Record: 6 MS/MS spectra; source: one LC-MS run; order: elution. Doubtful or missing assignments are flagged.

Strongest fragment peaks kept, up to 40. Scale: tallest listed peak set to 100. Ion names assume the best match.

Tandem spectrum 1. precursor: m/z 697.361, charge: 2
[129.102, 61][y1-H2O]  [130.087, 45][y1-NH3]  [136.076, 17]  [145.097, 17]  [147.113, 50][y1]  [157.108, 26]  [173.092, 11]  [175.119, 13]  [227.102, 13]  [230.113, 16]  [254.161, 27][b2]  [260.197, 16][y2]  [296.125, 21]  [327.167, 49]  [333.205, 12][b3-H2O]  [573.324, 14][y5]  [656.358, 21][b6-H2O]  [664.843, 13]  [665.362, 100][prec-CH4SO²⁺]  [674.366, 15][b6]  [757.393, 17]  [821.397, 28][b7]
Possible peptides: {"RPPPPEM(ox)PESLK": "good"}

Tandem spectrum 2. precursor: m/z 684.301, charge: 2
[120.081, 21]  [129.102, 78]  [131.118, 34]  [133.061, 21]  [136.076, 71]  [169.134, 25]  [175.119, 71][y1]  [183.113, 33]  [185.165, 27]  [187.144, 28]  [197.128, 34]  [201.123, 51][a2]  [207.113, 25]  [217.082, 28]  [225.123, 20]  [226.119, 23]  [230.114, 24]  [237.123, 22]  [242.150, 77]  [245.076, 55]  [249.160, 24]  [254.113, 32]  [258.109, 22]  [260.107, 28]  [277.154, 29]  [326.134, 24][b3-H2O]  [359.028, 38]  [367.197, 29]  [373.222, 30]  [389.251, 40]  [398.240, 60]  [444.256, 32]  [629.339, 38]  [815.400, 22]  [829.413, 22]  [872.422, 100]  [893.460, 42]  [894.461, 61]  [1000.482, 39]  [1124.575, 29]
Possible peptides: {"EVDM(ox)SNIQEMR": "speculative", "EVDMSNIQEM(ox)R": "speculative"}

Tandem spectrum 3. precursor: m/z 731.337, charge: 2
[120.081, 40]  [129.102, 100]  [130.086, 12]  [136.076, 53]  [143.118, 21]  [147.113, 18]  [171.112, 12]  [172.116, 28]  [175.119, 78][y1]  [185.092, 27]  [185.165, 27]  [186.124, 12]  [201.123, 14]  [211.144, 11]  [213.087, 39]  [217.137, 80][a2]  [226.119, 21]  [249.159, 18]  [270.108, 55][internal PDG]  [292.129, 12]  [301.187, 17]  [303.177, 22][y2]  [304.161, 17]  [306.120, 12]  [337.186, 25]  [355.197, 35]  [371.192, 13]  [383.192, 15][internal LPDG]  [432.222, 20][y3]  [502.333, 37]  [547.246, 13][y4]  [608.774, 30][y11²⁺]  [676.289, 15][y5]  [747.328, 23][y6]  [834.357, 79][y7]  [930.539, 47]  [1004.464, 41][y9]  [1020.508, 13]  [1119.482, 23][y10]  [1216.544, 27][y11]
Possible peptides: {"MLPDGLSAEDEQR picked at isotope +1": "firm"}

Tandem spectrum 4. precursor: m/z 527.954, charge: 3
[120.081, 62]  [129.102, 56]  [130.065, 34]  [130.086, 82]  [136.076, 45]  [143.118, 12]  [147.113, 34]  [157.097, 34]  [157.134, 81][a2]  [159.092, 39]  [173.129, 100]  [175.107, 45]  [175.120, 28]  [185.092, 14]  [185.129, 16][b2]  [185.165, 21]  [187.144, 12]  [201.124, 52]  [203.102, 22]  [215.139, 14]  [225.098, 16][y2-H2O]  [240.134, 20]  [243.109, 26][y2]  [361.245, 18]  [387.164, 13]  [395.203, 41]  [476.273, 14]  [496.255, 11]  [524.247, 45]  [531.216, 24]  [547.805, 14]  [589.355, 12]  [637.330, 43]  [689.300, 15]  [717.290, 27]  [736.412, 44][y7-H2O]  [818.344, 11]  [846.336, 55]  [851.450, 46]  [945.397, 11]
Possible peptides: {"AISLEKGEGLVLEHS": "speculative"}

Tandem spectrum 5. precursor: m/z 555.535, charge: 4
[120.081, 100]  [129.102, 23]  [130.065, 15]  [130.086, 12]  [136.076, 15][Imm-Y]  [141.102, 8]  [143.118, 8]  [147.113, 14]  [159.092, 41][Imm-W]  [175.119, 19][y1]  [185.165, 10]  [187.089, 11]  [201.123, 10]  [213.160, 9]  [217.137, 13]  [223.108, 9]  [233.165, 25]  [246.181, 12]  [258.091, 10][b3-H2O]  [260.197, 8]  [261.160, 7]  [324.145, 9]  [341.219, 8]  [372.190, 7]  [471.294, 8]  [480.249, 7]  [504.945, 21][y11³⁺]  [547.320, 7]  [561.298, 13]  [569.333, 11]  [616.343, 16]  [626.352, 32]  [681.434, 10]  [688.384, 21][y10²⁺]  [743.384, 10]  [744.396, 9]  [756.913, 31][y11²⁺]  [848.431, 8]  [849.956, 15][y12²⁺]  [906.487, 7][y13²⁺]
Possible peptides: {"GSMMLWHNLNYWQLLRR picked at isotope +1": "good"}

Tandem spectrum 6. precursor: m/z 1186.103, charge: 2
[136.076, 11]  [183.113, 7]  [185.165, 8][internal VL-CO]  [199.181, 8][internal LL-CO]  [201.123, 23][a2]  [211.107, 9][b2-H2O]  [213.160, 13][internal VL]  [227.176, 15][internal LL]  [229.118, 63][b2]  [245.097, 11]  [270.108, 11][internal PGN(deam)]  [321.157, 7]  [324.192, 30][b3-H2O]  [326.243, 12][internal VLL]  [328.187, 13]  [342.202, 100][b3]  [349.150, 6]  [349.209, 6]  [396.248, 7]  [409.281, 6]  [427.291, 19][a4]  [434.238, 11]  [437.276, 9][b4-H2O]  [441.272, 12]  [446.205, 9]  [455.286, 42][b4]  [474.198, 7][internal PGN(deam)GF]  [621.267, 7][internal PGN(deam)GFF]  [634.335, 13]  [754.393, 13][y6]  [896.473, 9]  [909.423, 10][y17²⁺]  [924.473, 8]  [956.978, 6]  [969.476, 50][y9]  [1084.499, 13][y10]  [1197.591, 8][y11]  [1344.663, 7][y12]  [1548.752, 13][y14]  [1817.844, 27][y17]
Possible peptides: {"EVLLVPGN(deam)GFFIDGSAPTSFFR": "good"}

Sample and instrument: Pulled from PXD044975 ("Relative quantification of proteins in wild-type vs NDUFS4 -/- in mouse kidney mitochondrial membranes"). Material from Mus musculus was analysed. Recorded for this sample: material: kidney mitochondrial membranes; genotype: wild type; health: healthy; time: age 4-5 weeks. The peptides result from digestion with trypsin. Peptides were fragmented with HCD and the spectra were recorded on Q Exactive HF.